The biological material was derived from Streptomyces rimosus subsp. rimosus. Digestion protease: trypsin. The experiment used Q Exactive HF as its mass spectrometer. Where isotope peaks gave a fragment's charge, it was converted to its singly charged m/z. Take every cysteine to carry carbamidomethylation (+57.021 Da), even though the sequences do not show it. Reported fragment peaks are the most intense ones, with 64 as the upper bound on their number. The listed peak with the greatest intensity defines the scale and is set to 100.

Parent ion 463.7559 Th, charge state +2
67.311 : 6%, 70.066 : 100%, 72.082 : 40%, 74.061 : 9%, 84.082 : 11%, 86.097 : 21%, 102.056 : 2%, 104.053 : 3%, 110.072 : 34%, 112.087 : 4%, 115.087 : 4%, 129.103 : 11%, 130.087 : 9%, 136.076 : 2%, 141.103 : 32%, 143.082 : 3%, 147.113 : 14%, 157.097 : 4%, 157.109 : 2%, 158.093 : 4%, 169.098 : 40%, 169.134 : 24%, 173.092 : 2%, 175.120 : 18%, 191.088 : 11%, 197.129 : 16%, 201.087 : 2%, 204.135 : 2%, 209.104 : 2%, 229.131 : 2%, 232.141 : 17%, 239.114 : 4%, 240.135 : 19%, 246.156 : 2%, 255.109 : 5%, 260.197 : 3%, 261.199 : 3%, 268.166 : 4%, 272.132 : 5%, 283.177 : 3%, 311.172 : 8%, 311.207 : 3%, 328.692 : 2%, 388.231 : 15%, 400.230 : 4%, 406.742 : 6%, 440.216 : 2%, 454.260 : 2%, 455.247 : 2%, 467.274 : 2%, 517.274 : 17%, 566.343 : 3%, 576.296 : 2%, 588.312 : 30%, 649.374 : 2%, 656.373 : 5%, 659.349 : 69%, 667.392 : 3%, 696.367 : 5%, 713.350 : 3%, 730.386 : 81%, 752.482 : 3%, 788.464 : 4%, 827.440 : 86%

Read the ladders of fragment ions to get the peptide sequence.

A neutral mass of 925.497 Da follows from the precursor at m/z 463.7559 with charge 2+.

y ions in order from the C-terminus, measured from water plus a proton (19.018):
y1 175.120: +156.102 = R
y2 246.156: +71.036 = A
y4 388.231: +142.075 = maybe A + A
y5 517.274: +129.043 = E
y6 588.312: +71.038 = A
y7 659.349: +71.037 = A
y8 730.386: +71.037 = A
y9 827.440: +97.054 = P
From the final y ion to the full peptide (MH+): 99.06 = V

b series | from N-terminus | start H+ (1.007):
b2 197.129: +196.122 = a gap consistent with P + V
b3 268.166: +71.037 = A

Together the steps give VPAAAE[142.075 Da]AR, with each open stretch written as its mass.

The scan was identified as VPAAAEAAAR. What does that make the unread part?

AA accounts for the 142.075 gap (calc. 142.074).
Calculated mass 925.498 Da; observed 925.497 Da.

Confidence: 0.99
Explained peaks: Imm-P 70.07, y9 827.44, y8 730.39, y7 659.35, Imm-V 72.08, int PA 169.10, int PA-CO 141.10, y6 588.31, a2 169.13, int PAA 240.14, y1 175.12, y5 517.27, b2 197.13, y4 388.23, int PAAA 311.17, b3 268.17, y1-NH3 158.09, int AA-CO 115.09, Imm-R-NH3 112.09, int AA 143.08, int PAAAE 440.22, precursor-NH3(2+) 455.25, int AE 201.09, y2 246.16, Imm-E 102.06, int AE-CO 173.09, y1-H2O 157.11, y2-NH3 229.13